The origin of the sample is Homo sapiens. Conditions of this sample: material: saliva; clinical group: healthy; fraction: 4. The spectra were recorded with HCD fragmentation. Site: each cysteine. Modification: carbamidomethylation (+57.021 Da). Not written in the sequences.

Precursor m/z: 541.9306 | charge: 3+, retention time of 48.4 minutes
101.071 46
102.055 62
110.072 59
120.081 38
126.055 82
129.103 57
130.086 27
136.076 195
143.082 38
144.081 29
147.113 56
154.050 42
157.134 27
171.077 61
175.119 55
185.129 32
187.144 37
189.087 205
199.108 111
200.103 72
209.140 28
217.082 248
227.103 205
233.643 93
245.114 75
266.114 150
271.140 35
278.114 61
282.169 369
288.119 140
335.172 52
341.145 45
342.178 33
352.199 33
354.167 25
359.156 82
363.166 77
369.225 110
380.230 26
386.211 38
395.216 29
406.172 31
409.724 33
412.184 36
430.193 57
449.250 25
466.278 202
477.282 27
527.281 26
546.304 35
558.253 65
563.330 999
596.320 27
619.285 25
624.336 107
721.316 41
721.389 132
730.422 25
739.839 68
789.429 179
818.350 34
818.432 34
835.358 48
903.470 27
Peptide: SEAAAQYNPEPPPPR
Match probability: 0.99
Elemental formula: C71H106N20O24; Monoisotopic mass: 1622.7689 Da; Precursor error: +0.7 ppm; Matched intensity: 74%; Bonds covered: 11 of 14; Source protein: Calpain small subunit 1 (CAPNS1, P04632); Protein positions: 70-84; Order not shown by the fragments: S1-E2, P9-E10
Identified fragments: imm Q = 101.07, imm E = 102.06, imm Y = 136.08, internal-AA = 143.08, y1 = 175.12, a2 = 189.09, internal-PE-CO = 199.11, internal-AQ = 200.10, b2 = 217.08, internal-PE = 227.10, y4(2+) = 233.64, internal-AAQ = 271.14, internal-YN = 278.11, y5(2+) = 282.17, b3 = 288.12, b4-H2O = 341.15, internal-AAAQ = 342.18, y3-NH3 = 352.20, b4 = 359.16, internal-AQY = 363.17, y3 = 369.23, y7-H2O(2+) = 386.21, y7(2+) = 395.22, internal-QYN = 406.17, b5-H2O = 412.18, b5 = 430.19, y4-NH3 = 449.25, y4 = 466.28, y5-NH3 = 546.30, b6 = 558.25, y5 = 563.33, b7 = 721.32, y7 = 789.43, b8 = 835.36, y8 = 903.47